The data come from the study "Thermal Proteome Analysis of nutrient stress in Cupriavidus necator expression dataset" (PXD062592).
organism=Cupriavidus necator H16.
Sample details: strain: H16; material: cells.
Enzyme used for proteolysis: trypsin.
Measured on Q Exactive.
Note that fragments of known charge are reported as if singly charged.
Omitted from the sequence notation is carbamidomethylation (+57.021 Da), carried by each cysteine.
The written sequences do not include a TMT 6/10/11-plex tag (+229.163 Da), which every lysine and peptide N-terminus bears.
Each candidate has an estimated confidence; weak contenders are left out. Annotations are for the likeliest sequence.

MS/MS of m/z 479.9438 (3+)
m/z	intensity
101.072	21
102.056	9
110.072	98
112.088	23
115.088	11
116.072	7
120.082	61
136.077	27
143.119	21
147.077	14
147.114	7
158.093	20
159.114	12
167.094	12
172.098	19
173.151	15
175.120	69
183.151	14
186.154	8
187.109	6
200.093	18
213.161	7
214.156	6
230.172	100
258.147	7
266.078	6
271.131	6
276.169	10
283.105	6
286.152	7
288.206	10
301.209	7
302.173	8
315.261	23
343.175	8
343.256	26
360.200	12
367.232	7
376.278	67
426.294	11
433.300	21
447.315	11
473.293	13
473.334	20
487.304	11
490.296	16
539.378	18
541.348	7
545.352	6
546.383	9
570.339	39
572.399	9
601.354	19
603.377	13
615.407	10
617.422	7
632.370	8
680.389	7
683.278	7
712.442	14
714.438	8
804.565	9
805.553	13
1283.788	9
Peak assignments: 175.12 [y(1) +R] | 360.20 [y(4) +GGA] | 570.34 [y(6) +PL] | 343.26 [b(1) +I] | 490.30 [b(2) +M(+15.99)] | 603.38 [b(3) +I] | 158.09 [y(1)-NH3] | 286.15 [y(3)-NH3] | 343.18 [y(4)-NH3] | 426.29 [b(2)-CH4SO] | 539.38 [b(3)-CH4SO] | 315.26 [a(1)] | 101.07 [immonium Q] | 110.07 [immonium H] | 112.09 [immonium R-NH3] | 230.17 [whole tag]
Sequence: IM(+15.99)IHQPLGGAR
Confidence: very high, 99%
Calculated monoisotopic mass: 1436.8125 Da
Precursor mass error: -2.0 ppm
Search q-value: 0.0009
Source protein: ATP-dependent Clp protease proteolytic subunit (clpP, Q0KBK4)
Residues: 142-152
Species: Cupriavidus necator
Observed mass: 1436.810 Da